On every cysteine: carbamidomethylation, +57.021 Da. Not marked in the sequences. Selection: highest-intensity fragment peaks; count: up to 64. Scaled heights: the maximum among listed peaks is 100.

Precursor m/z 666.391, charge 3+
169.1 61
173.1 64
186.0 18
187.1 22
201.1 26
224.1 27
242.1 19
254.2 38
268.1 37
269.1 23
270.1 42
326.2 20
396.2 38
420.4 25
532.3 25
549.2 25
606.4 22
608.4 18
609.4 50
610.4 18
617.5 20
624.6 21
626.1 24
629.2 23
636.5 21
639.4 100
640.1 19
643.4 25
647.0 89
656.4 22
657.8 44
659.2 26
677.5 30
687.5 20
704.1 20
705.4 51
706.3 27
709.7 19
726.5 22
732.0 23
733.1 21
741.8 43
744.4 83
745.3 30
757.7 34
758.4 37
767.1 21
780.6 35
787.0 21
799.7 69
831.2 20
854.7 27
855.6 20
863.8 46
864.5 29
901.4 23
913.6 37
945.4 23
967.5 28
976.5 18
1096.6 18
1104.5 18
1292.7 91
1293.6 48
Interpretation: K[+8.0142]SLTPAVPVESK[+8.0142]PDK[+8.0142]PSGK[+8.0142]
Probability correct: 99%
Modified residues: a heavy SILAC label on K1, a heavy SILAC label on K12, a heavy SILAC label on K15 and a heavy SILAC label on K19 | Chemical formula: C63[13C]24H149N15[15N]8O28 | Theoretical neutral mass: 1996.1510 Da | Explained intensity: 39% | Source protein: Calpastatin (CAST, P20810) | Protein's organism: Homo sapiens | Neutral mass: 1996.151 Da | Order not shown by the fragments: K1-S2, P8-V9, S11-K12, P13-D14, P16-K19
Annotation:
169.1 61 b(3)++
173.1 64 ?
186.0 18 ?
187.1 22 ?
201.1 26 ?
224.1 27 b(2)
242.1 19 ?
254.2 38 ?
268.1 37 b(5)++
269.1 23 ?
270.1 42 ?
326.2 20 ?
396.2 38 y(4)
420.4 25 ?
532.3 25 y(5)
549.2 25 ?
606.4 22 b(6)
608.4 18 ?
609.4 50 ?
610.4 18 ?
617.5 20 ?
624.6 21 ?
626.1 24 ?
629.2 23 y(6)-H2O
636.5 21 ?
639.4 100 ?
640.1 19 ?
643.4 25 ?
647.0 89 y(12)++
656.4 22 ?
657.8 44 ?
659.2 26 ?
677.5 30 ?
687.5 20 y(13)-H2O++ or b(7)-H2O
704.1 20 ?
705.4 51 b(7)
706.3 27 b(7) M+1
709.7 19 ?
726.5 22 ?
732.0 23 y(14)++
733.1 21 ?
741.8 43 ?
744.4 83 y(7)
745.3 30 y(7) M+1
757.7 34 ?
758.4 37 ?
767.1 21 ?
780.6 35 y(15)++
787.0 21 ?
799.7 69 ?
831.2 20 y(16)++
854.7 27 ?
855.6 20 ?
863.8 46 ?
864.5 29 ?
901.4 23 b(9)
913.6 37 ?
945.4 23 ?
967.5 28 y(9)
976.5 18 ?
1096.6 18 y(10)
1104.5 18 ?
1292.7 91 y(12)
1293.6 48 y(12) M+1

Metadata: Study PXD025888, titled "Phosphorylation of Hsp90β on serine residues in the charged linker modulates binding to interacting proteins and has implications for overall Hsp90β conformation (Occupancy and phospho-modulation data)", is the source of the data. The material is from Homo sapiens. Spectrometer: Orbitrap Fusion. MS2 resolution: low (0.5 m/z tolerance).